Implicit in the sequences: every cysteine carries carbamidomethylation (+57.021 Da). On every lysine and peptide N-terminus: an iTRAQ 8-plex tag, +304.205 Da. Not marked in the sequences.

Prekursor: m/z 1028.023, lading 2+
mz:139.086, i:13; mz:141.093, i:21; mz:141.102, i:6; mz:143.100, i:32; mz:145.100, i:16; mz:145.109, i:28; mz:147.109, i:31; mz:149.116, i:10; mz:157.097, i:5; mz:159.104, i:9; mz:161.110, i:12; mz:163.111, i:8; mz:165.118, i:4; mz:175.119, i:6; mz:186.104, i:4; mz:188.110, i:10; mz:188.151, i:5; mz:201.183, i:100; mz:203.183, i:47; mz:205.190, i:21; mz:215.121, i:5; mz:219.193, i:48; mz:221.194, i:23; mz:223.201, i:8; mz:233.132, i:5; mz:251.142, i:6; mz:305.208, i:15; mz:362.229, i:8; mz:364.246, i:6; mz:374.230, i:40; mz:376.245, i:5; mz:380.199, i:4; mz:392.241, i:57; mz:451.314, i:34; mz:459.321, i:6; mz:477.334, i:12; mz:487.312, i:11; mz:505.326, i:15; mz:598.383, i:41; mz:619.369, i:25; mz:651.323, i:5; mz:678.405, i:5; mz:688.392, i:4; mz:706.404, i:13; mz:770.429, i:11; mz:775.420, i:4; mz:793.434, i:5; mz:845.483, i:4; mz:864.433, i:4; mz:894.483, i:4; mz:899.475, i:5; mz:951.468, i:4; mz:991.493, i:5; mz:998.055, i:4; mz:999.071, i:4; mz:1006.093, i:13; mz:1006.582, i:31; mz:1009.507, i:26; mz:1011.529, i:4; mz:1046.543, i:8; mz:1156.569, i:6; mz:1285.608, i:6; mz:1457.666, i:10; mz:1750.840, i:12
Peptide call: SINSSTDFEGDFK
Est. probability: 0.99
PTMs: only the fixed ones | Theoretical neutral mass: 2054.0418 Da | Backbone bonds with an ion: 11 of 12 | Source protein: Photosystem II extrinsic protein O (psbO, B0JTE4) | Cleavage: one end was not made by the enzyme | Order not shown by the fragments: G10-D11
Peak identities: 364.25 (a1), 392.24 (b1), 451.31 (y1), 477.33 (a2), 487.31 (b2-H2O), 505.33 (b2), 598.38 (y2), 619.37 (b3), 678.41 (a4), 688.39 (b4-H2O), 706.40 (b4), 770.43 (y4), 775.42 (b5-H2O), 793.43 (b5), 894.48 (b6), 899.48 (y5), 991.49 (b7-H2O), 1009.51 (b7), 1046.54 (y6), 1156.57 (b8), 1285.61 (b9), 1457.67 (b11)

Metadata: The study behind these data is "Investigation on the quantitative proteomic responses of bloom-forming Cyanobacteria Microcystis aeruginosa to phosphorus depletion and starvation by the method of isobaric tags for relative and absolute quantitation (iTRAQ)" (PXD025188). Taxon: Microcystis aeruginosa. Protein digestion was performed with trypsin. Mass spectrometer Q Exactive HF, fragmentation HCD.